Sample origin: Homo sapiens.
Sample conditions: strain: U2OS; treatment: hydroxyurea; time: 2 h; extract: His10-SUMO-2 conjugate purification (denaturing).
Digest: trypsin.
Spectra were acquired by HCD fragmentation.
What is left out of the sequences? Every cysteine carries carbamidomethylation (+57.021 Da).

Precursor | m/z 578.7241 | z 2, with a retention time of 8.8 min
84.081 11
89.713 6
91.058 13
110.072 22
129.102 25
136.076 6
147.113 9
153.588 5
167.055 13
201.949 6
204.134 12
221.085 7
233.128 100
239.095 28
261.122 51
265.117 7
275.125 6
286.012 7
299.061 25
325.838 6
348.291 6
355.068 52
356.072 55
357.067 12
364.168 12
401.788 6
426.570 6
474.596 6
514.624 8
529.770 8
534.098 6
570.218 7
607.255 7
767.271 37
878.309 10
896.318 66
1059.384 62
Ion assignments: none
Peptide candidates: none found
Neutral mass: 1155.434 Da